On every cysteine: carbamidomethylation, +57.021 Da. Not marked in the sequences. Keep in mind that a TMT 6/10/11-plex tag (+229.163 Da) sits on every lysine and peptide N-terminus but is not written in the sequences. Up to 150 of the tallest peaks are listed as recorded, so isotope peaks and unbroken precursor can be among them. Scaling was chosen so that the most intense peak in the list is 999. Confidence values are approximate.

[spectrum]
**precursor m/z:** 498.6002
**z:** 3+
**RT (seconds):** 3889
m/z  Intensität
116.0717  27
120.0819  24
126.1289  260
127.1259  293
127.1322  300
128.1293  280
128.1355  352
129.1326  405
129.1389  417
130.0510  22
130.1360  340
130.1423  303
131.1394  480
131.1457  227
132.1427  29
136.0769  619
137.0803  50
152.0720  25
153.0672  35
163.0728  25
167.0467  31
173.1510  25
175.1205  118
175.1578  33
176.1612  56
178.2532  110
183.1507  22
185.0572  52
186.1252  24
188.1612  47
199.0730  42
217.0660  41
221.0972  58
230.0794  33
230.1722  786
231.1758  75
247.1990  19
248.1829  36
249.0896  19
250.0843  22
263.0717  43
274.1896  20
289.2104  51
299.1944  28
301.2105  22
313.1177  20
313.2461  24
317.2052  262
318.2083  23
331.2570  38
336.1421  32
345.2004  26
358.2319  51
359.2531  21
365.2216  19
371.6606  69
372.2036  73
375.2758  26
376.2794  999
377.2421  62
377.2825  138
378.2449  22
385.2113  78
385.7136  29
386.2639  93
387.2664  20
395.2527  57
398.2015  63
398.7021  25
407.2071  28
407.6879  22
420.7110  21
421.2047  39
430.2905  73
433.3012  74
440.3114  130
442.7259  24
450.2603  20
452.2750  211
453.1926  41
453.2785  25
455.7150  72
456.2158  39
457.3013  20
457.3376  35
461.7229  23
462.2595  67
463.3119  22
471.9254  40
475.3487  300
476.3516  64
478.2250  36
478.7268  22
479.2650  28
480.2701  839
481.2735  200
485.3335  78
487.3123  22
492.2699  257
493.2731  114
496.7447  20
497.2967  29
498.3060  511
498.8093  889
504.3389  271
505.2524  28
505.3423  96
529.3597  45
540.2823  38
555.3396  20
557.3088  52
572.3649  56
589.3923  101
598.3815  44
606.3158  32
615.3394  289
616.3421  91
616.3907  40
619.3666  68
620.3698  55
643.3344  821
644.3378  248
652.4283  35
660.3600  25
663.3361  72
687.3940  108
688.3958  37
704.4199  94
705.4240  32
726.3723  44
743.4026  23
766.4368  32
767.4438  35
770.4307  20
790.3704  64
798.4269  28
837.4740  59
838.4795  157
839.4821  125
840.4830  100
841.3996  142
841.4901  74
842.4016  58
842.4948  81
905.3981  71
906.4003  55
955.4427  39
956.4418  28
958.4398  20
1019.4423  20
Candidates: {"SYYM[Oxidation]DNVK": 0.99}
Chemical formula: C61[13C]8H106N12[15N]2O20S
Bond coverage: 7 of 7
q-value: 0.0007
Protein's organism: Desulfitobacterium hafniense
Observed mass: 1492.779 Da
Specificity: one end was not made by the enzyme
Order taken from the database: none
Peaks accounted for:
376.2794,y1+
475.3487,y2+
589.3923,y3+
704.4199,y4+
317.2052,b1+
480.2701,b2+
643.3344,b3+
790.3704,b4+
905.3981,b5+
1019.4423,b6+
359.2531,y1-NH3+
457.3376,y2-H2O+
572.3649,y3-NH3+
687.3940,y4-NH3+
462.2595,b2-H2O+
726.3723,b4-CH4SO+
841.3996,b5-CH4SO+
955.4427,b6-CH4SO+
289.2104,a1+
452.2750,a2+
615.3394,a3+
230.0794,int(DN)
263.0717,int(M[Oxidation]D)
136.0769,Imm-Y
230.1722,cleaved tag
126.1289,reporter
127.1259,reporter
127.1322,reporter
128.1293,reporter
128.1355,reporter
129.1326,reporter
129.1389,reporter
130.1360,reporter
130.1423,reporter
131.1394,reporter
131.1457,reporter
132.1427,reporter 13C
137.0803,Imm-Y 13C
231.1758,cleaved tag 13C
318.2083,b1+ 13C
377.2825,y1+ 13C
453.2785,a2+ 13C
476.3516,y2+ 13C
481.2735,b2+ 13C
616.3421,a3+ 13C
644.3378,b3+ 13C
688.3958,y4-NH3+ 13C
705.4240,y4+ 13C
842.4016,b5-CH4SO+ 13C
906.4003,b5+ 13C
956.4418,b6-CH4SO+ 13C

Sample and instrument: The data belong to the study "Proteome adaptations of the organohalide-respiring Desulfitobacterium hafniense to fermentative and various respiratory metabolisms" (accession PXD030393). Derived from Desulfitobacterium hafniense DCB-2. Sample details: strain: DCB-2; material: cells; extract: OFF-Gel peptide fraction; fraction: 06. Proteolysis was carried out with trypsin. The spectra come from Orbitrap Fusion Lumos, and fragmentation was by HCD.